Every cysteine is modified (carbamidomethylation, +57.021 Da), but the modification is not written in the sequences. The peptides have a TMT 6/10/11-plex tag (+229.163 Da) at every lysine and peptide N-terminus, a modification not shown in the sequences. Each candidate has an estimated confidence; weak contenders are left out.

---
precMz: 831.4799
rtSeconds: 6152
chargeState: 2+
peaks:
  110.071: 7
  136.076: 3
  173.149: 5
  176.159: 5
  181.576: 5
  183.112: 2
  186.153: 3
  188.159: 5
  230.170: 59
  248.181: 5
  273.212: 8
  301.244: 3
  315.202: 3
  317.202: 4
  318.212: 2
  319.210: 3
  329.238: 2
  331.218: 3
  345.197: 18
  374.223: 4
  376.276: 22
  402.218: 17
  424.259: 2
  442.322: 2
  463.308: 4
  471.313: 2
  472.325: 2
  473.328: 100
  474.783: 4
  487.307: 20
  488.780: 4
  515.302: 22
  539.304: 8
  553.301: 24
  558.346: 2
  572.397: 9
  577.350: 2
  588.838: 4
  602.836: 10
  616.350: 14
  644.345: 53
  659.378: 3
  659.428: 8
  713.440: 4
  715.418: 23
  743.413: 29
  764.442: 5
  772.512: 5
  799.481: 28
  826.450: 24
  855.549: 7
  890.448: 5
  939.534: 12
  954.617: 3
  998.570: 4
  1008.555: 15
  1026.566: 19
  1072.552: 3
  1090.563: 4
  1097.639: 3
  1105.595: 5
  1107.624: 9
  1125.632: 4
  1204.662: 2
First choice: DGLEVM(ox)LSVPK
ID confidence: 99%
Molecular formula: C68[13C]8H130N14[15N]2O22S; Backbone bonds with an ion: 10 of 10; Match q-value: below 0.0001
Labelled peaks:
- 230.170: cleaved tag
- 317.202: a1
- 345.197: b1
- 374.223: a2
- 376.276: y1
- 402.218: b2
- 473.328: y2
- 487.307: a3
- 515.302: b3
- 572.397: y3
- 616.350: a4
- 644.345: b4
- 659.428: y4
- 715.418: a5
- 743.413: b5
- 772.512: y5
- 799.481: precursor-CH4SO^2
- 826.450: b6-CH4SO
- 855.549: y6-CH4SO
- 890.448: b6
- 939.534: b7-CH4SO
- 954.617: y7-CH4SO
- 1026.566: b8-CH4SO
- 1072.552: b8-H2O
- 1090.563: b8
- 1125.632: b9-CH4SO

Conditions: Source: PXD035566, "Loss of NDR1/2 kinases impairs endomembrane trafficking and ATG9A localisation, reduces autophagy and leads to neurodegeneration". The sample comes from Mus musculus. The sample: strain: C57BL/6J background; material: hippocampus; time: postnatal day 20; extract: total proteome (phospho-enrichment flow-through), high-pH reversed-phase fraction; tmt mix: 5 control and 5 Ndr1/2 double knockout hippocampi; fraction: high-pH fraction 4. The peptides come from proteins digested with trypsin. Setup: Orbitrap Eclipse, HCD.